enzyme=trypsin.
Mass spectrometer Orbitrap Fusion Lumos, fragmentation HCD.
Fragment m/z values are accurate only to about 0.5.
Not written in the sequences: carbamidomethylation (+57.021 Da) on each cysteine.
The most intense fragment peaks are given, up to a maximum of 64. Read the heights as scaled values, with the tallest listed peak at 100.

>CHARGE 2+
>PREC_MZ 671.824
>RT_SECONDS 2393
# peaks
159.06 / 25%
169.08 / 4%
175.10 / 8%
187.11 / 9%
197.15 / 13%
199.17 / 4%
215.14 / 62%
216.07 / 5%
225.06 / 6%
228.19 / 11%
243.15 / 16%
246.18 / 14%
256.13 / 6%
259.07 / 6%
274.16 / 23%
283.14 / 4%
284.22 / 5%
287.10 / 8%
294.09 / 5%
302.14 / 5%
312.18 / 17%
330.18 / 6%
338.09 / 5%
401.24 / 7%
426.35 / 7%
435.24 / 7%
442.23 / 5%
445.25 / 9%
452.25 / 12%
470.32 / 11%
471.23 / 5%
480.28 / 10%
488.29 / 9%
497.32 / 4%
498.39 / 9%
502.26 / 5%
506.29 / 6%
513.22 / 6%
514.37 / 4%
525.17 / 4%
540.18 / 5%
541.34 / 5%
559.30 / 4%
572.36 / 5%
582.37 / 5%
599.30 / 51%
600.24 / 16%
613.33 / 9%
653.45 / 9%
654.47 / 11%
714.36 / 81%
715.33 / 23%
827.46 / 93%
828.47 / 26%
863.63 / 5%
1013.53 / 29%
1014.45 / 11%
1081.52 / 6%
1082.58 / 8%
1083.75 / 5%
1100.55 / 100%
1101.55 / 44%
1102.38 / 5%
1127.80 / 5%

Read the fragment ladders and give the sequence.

Converting the precursor at m/z 671.824 (2+) to neutral mass gives 1341.633 Da.

The y ions, taken from the C-terminus, build up from water plus a proton (19.018):
y1 175.10: +156.08 = R
y2 338.09: +162.99 = Y
y3 452.25: +114.16 = N
y4 599.30: +147.05 = F
y5 714.36: +115.06 = D
y6 827.46: +113.10 = L/I
y7 1013.53: +186.07 = W
y8 1100.55: +87.02 = S
From: last y ion; to: whole peptide (MH+); difference: 242.09 = possibly E + L/I, or K/Q + N (order not shown)

b series | from N-terminus | start H+ (1.007):
b2 243.15: +242.14 = possibly E + L/I, or K/Q + N (order not shown)
b3 330.18: +87.03 = S

Combined: [242.14 Da]SWLDFNYR. These steps give only the mass of each gap. L stands for leucine or isoleucine, which have the same mass.

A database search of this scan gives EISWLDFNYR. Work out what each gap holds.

EI accounts for the 242.14 gap (calc. 242.127).
Whole peptide: calculated 1341.635 Da, measured 1341.633.

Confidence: 99%
Assignments: 175.10 -> y1 | 338.09 -> y2 | 452.25 -> y3 | 599.30 -> y4 | 714.36 -> y5 | 827.46 -> y6 | 1013.53 -> y7 | 1100.55 -> y8 | 243.15 -> b2 | 330.18 -> b3 | 435.24 -> y3-NH3 | 582.37 -> y4-NH3 | 1082.58 -> y8-H2O | 225.06 -> b2-H2O | 312.18 -> b3-H2O | 215.14 -> a2 | 302.14 -> a3 | 488.29 -> a4 | 498.39 -> y7-H2O^2 or b4-H2O | 159.06 -> Imm-W | 600.24 -> y4 iso1 | 715.33 -> y5 iso1 | 828.47 -> y6 iso1 | 1014.45 -> y7 iso1 | 1083.75 -> y8-H2O iso1 | 1101.55 -> y8 iso1